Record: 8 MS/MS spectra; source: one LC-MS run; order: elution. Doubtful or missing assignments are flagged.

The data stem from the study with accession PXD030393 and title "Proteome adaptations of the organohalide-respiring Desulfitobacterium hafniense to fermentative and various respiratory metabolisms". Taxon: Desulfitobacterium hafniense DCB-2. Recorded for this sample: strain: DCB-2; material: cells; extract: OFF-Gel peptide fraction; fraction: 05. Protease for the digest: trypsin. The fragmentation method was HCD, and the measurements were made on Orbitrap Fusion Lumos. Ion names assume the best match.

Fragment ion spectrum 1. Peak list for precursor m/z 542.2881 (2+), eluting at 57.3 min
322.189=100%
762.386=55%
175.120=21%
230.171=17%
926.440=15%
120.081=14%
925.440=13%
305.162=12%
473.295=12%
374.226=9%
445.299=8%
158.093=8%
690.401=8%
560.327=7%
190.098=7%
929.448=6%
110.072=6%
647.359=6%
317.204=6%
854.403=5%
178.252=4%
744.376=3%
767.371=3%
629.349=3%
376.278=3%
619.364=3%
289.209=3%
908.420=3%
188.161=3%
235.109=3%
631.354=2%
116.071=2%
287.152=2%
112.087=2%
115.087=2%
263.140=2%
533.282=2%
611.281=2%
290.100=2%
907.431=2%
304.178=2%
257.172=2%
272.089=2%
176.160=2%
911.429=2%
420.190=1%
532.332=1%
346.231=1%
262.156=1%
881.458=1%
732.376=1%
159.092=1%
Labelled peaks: 322.189 y2 | 762.386 b6 | 175.120 y1 | 230.171 cleaved tag | 120.081 imm F | 305.162 y2-NH3 | 473.295 b3 | 374.226 b2 | 445.299 a3 | 158.093 y1-NH3 | 560.327 b4 | 647.359 b5 | 317.204 b1 | 744.376 b6-H2O | 767.371 y7 | 629.349 b5-H2O | 619.364 a5 | 289.209 a1 | 112.087 imm R-NH3 | 533.282 precursor-H2O 2+ | 611.281 y5 | 290.100 int SSD | 304.178 y2-H2O | 272.089 int SSD-H2O | 420.190 y3-NH3 | 532.332 a4 | 346.231 a2
Suggested sequence: [TMT6plex]-SGVSSDFR [confident]

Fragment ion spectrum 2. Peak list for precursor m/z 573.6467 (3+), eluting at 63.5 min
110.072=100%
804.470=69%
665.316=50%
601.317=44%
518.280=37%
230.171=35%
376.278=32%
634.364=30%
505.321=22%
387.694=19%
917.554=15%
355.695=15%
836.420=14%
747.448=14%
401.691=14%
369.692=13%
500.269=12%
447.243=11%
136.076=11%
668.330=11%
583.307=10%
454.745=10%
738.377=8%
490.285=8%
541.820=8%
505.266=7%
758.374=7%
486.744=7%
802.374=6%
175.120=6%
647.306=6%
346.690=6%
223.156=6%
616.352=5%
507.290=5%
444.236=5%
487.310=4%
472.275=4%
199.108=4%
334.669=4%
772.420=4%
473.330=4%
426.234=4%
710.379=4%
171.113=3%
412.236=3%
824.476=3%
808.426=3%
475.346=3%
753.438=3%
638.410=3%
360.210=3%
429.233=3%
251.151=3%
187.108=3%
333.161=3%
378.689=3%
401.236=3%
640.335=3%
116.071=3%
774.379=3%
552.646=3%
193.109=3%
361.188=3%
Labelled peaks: 110.072 imm H | 804.470 y5 | 665.316 b4 | 230.171 cleaved tag | 376.278 y1 | 634.364 y3 | 505.321 y2 | 917.554 y6 | 747.448 y4 | 401.691 b5 2+ | 486.744 b7 2+ | 802.374 b5 | 647.306 b4-H2O | 223.156 int HL-CO | 616.352 y3-H2O | 487.310 y2-H2O | 171.113 int LG | 251.151 int HL | 774.379 a5
Suggested sequence: [TMT6plex]-NSAM[Dioxidation]HLGLEEK[TMT6plex] [fairly confident]

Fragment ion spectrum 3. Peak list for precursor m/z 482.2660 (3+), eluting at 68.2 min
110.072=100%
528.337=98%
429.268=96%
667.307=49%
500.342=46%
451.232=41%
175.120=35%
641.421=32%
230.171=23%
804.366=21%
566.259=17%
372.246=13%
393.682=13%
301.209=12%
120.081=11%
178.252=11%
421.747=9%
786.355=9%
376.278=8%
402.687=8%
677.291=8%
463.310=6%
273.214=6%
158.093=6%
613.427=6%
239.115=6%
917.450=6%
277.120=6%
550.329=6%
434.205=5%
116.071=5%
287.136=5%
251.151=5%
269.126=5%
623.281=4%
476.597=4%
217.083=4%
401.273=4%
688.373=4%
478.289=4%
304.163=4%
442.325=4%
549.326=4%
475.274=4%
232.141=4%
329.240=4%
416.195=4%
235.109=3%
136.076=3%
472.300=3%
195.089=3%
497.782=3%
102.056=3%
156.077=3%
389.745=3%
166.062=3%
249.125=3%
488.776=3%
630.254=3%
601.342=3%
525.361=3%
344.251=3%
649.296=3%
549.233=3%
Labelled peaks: 110.072 imm H | 528.337 b4 | 429.268 b3 | 667.307 y5 | 500.342 a4 | 451.232 y3 | 175.120 y1 | 641.421 b5 | 230.171 cleaved tag | 804.366 y6 | 566.259 y4 | 372.246 b2 | 393.682 y6-H2O 2+ | 301.209 b1 | 120.081 imm F | 786.355 y6-H2O | 402.687 y6 2+ | 273.214 a1 | 158.093 y1-NH3 | 613.427 a5 | 239.115 int HT | 917.450 y7 | 277.120 int FE | 434.205 y3-NH3 | 287.136 y2-NH3 | 251.151 int IH | 217.083 int TD | 401.273 a3 | 304.163 y2 | 497.782 b8 2+ | 102.056 imm E | 389.745 b6 2+ | 249.125 int FE-CO | 488.776 b8-H2O 2+ | 344.251 a2 | 649.296 y5-H2O | 549.233 y4-NH3
Suggested sequence: [TMT6plex]-AAGVIHTDFER [confident]

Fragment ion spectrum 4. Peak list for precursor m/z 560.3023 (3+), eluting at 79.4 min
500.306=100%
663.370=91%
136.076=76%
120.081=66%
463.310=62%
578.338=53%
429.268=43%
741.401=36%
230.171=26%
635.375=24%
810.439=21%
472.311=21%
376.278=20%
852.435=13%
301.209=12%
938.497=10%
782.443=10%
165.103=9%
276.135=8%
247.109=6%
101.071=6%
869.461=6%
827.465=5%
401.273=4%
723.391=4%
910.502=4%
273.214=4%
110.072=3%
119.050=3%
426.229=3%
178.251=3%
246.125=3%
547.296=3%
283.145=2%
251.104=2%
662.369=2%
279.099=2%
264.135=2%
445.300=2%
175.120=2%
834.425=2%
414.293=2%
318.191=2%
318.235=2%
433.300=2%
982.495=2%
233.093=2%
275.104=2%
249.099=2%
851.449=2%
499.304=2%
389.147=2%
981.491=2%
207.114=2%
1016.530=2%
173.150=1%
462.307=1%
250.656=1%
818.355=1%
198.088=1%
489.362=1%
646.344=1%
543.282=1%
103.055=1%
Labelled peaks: 500.306 b3 | 663.370 b4 | 136.076 imm Y | 120.081 imm F | 463.310 y2 | 578.338 y3 | 429.268 b2 | 741.401 y4 | 230.171 cleaved tag | 635.375 a4 | 810.439 b5 | 472.311 a3 | 376.278 y1 | 852.435 y5-NH3 | 301.209 b1 | 938.497 b6 | 782.443 a5 | 276.135 int FQ | 101.071 imm Q | 869.461 y5 | 401.273 a2 | 723.391 y4-H2O | 910.502 a6 | 273.214 a1 | 426.229 y5-H2O 2+ | 251.104 int YD-CO | 279.099 int YD | 445.300 y2-H2O | 851.449 y5-H2O | 1016.530 y6 | 646.344 b4-NH3
Suggested sequence: [TMT6plex]-AQAYFQYDSK[TMT6plex] [confident]

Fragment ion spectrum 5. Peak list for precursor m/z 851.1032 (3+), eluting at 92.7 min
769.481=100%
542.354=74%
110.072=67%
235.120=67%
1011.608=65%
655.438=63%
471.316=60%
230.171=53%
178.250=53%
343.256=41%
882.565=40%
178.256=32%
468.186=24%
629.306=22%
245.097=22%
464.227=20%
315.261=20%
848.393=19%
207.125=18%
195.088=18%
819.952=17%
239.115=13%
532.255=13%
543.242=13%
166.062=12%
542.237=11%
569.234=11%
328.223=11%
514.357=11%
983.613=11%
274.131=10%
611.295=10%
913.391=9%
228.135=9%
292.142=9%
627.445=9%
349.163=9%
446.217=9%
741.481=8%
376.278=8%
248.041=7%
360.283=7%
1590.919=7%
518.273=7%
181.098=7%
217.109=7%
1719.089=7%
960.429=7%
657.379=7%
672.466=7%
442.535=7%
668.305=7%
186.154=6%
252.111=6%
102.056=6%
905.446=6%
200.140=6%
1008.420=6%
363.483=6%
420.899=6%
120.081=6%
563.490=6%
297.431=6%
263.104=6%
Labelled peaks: 769.481 b5 | 542.354 b3 | 110.072 imm H | 235.120 int PH | 1011.608 b7 | 655.438 b4 | 471.316 b2 | 230.171 cleaved tag | 343.256 b1 | 882.565 b6 | 468.186 int HNTD | 629.306 y6 | 245.097 int PM[Oxidation] | 464.227 int PHGTA | 315.261 a1 | 207.125 int PH-CO | 195.088 int HG | 239.115 int TH | 532.255 y5 | 514.357 a3 | 983.613 a7 | 611.295 y6-H2O | 228.135 int LN | 292.142 int PHG | 627.445 a4 | 252.111 int HN | 102.056 imm E | 200.140 int LN-CO | 120.081 imm F
Suggested sequence: [TMT6plex]-IQALNLEPM[Oxidation]VTHNTDPHGTAF [leaning]; else [TMT6plex]-IQALNLEPMVTH[Oxidation]NTDPHGTAF [doubtful]

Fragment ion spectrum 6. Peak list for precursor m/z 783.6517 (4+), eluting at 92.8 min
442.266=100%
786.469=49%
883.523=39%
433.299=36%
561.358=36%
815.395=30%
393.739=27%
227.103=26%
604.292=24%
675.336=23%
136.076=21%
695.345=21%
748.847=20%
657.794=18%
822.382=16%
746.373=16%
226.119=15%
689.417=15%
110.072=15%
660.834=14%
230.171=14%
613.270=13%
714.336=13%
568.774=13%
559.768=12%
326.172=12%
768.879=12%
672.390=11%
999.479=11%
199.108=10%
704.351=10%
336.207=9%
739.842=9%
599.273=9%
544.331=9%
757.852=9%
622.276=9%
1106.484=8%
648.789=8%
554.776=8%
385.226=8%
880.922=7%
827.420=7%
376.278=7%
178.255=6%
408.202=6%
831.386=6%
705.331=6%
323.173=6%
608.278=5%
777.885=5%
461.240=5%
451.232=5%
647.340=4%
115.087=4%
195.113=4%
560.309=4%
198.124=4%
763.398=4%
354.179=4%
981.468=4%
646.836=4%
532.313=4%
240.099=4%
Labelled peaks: 442.266 y6 2+ | 786.469 y5 | 883.523 y6 | 433.299 y2 | 561.358 y3 | 393.739 y5 2+ | 227.103 int PE | 675.336 b4 | 136.076 imm Y | 748.847 b12-H2O 2+ | 657.794 b10 2+ | 822.382 b13-H2O 2+ | 746.373 b5 | 226.119 int PQ | 689.417 y4 | 110.072 imm H | 230.171 cleaved tag | 613.270 b9-H2O 2+ | 714.336 b11 2+ | 326.172 int VPE | 672.390 y4-NH3 | 199.108 int PE-CO | 544.331 y3-NH3 | 757.852 b12 2+ | 622.276 b9 2+ | 1106.484 b8 | 648.789 b10-H2O 2+ | 385.226 y5-NH3 2+ | 880.922 b14 2+ | 376.278 y1 | 831.386 b13 2+ | 705.331 b11-H2O 2+ | 323.173 int PPQ | 461.240 b2 | 451.232 int PPQQ | 647.340 a4 | 195.113 int PP | 560.309 b3 | 198.124 int PQ-CO | 354.179 int PQQ | 532.313 a3
Suggested sequence: [TMT6plex]-AC[Carbamidomethyl]VDAC[Carbamidomethyl]P[Oxidation]SHAISFVPEVYPPQQGK[TMT6plex] [leaning]; else [TMT6plex]-AC[Carbamidomethyl]VDAC[Carbamidomethyl]PSH[Oxidation]AISFVPEVYPPQQGK[TMT6plex] [doubtful]

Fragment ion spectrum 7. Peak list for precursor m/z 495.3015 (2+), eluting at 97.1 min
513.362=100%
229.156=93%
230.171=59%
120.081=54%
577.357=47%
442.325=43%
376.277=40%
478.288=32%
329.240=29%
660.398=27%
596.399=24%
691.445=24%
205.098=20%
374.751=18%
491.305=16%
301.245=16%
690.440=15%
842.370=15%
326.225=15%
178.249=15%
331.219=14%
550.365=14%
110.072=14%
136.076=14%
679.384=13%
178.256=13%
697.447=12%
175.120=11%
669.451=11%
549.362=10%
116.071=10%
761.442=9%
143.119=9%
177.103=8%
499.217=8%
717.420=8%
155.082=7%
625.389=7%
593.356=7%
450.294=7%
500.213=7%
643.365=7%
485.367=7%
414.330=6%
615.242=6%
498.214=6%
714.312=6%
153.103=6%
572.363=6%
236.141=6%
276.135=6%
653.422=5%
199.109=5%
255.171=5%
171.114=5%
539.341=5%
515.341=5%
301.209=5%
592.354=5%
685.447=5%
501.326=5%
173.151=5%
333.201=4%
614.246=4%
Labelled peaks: 513.362 b3 | 229.156 y2 | 230.171 cleaved tag | 442.325 b2 | 329.240 b1 | 660.398 b4 | 596.399 b4-CH4SO | 301.245 a1 | 697.447 b5-CH4SO | 761.442 b5 | 485.367 a3 | 414.330 a2
Suggested sequence: [TMT6plex]-VLAM[Oxidation]TPL [fairly confident]

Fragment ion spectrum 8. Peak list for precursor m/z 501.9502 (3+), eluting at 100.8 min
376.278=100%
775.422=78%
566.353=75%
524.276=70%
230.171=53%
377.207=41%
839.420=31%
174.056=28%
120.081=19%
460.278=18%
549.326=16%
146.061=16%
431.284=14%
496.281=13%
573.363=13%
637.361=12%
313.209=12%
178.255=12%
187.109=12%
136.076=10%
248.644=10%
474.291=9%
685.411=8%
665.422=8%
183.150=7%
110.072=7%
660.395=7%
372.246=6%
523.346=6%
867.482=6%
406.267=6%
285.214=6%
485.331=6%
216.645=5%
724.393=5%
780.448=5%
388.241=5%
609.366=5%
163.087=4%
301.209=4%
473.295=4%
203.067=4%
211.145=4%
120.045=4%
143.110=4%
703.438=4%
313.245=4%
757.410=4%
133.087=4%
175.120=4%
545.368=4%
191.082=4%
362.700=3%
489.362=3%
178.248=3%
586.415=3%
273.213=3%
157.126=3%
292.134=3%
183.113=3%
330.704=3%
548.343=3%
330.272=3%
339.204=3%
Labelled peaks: 376.278 y1 | 775.422 b5-CH4SO | 566.353 y2 | 524.276 b2 | 230.171 cleaved tag | 377.207 b1 | 839.420 b5 | 120.081 imm F | 460.278 b2-CH4SO | 549.326 y2-NH3 | 573.363 b3-CH4SO | 637.361 b3 | 665.422 y3 | 660.395 b4-CH4SO | 867.482 y5 | 724.393 b4 | 780.448 y4 | 609.366 a3 | 203.067 int SD | 548.343 y2-H2O
Suggested sequence: [TMT6plex]-M[Oxidation]FLSDVW[Trp->Kynurenin]K[TMT6plex] [fairly confident]